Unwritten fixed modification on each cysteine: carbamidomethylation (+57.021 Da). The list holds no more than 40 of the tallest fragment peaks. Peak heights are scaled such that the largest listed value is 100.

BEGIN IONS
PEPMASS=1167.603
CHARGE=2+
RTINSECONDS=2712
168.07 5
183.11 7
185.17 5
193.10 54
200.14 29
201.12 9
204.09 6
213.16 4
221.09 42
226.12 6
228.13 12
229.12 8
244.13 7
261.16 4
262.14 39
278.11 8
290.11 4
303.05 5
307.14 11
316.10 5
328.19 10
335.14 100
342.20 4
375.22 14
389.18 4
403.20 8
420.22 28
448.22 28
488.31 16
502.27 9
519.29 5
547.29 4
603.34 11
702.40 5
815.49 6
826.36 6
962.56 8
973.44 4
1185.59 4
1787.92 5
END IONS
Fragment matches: 262.14 [y2] | 375.22 [y3] | 488.31 [y4] | 603.34 [y5] | 702.40 [y6] | 815.49 [y7] | 962.56 [y8] | 1787.92 [y16] | 221.09 [b2] | 335.14 [b3] | 448.22 [b4] | 547.29 [b5] | 244.13 [y2-H2O] | 193.10 [a2] | 307.14 [a3] | 420.22 [a4] | 519.29 [a5] | 185.17 [internal IV-CO] | 200.14 [internal NI-CO] | 201.12 [internal DL-CO] | 213.16 [internal IV] | 228.13 [internal NI] | 229.12 [internal DL] | 261.16 [internal LF] | 278.11 [internal YN] | 328.19 [internal LVD] | 342.20 [internal DLI]
Rank 1: GYNIVSGSTENHLFLVDLIDK, 99%
Theoretical neutral mass: 2333.1903 Da; Backbone bonds with an ion: 11 of 20; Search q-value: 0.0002; Residues the ladder does not order: G1-Y2, S6-L13, D20-K21

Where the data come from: organism=Vibrio anguillarum. Digestion protease: trypsin. Instrument: Q Exactive; fragmentation: HCD.